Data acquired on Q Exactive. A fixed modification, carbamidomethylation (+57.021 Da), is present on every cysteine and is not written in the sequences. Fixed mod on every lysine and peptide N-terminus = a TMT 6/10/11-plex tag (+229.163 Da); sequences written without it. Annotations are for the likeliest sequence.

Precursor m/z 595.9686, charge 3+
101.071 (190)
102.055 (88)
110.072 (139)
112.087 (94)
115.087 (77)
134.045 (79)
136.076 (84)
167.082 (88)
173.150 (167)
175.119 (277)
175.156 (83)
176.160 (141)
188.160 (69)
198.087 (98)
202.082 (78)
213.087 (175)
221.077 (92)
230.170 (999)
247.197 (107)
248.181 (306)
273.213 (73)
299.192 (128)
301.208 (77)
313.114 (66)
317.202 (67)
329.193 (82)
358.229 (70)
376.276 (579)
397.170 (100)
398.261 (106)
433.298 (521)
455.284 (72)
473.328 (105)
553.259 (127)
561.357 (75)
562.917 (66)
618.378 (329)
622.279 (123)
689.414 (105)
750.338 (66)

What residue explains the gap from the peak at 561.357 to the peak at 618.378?
Between the peaks lies a gap of 57.021, matching glycine (G), for which the residue mass is 57.021.

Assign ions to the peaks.
230.170 intact tag; 376.276 y1; 433.298 y2; 618.378 y4; 101.071 Imm-Q; 553.259 b3; 622.279 b4-H2O; 398.261 b2-H3PO4; 689.414 y5; 397.170 b1; 561.357 y3; 455.284 b3-H3PO4; 750.338 b5-H2O

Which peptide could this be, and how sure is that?
S(ph)VGSQSNQAGQGK, near certain, 99%

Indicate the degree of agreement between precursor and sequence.
Taking 595.9681 as the calculated m/z, the error equals +0.9 ppm.

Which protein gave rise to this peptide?
Histone lysine demethylase PHF8 (PHF8, Q9UPP1), residues 1021 to 1033.

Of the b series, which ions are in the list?
b1 and b3.